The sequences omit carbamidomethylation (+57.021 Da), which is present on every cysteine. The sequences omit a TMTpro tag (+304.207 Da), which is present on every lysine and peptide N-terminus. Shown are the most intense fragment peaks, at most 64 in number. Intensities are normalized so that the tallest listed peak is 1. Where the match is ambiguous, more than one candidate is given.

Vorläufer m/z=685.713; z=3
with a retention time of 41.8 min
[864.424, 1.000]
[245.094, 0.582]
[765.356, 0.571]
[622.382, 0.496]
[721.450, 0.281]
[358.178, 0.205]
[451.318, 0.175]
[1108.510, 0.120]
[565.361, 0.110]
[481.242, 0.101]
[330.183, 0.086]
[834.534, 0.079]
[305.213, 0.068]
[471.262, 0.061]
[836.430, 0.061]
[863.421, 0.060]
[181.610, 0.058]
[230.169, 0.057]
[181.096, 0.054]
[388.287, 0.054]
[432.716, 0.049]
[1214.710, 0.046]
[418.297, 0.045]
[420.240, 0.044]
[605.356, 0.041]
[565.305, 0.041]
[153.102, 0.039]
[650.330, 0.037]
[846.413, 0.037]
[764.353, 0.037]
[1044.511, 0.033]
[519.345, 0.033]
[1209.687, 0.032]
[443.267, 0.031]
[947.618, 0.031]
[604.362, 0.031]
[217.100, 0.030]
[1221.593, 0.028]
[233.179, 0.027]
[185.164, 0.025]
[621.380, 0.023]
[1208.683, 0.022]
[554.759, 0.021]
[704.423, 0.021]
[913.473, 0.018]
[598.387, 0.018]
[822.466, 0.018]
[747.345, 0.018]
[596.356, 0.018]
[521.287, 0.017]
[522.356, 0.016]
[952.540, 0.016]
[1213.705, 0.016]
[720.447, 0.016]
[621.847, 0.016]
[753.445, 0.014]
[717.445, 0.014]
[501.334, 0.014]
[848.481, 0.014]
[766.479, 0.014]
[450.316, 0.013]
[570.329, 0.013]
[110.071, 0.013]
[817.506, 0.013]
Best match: DTEDVPM(ox)ILVGNK, probability 99%
Chemical formula: C77[13C]14H153N17[15N]4O29S | Monoisotopic mass: 2054.1215 Da | Intensity explained: 78% | Backbone bonds with an ion: 11 of 12 | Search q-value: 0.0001 | From protein: Ras-related protein Rap-1A (RAP1A, P62834)
Peak labels:
217.10  int(PM(ox)-CO)
245.09  int(PM(ox))
305.21  tag ion
358.18  int(PM(ox)I)
420.24  b1
451.32  y1
471.26  int(PM(ox)IL)
521.29  b2
565.36  y2
570.33  int(PM(ox)ILV)
596.36  y8^2+
605.36  y3-NH3
622.38  y3
650.33  b3
704.42  y4-NH3
721.45  y4
747.35  b4-H2O
765.36  b4
817.51  y5-NH3
834.53  y5
836.43  a5
846.41  b5-H2O
864.42  b5
947.62  y6
1044.51  b7-CH4SO
1108.51  b7
1221.59  b8

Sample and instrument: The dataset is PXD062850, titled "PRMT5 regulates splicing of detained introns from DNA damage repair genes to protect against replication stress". Sampled organism(s): Homo sapiens. Recorded for this sample: material: Merkel cell carcinoma cells. Peptides were produced with trypsin as the protease. For these measurements the instrument was Orbitrap Eclipse and fragmentation was done by HCD.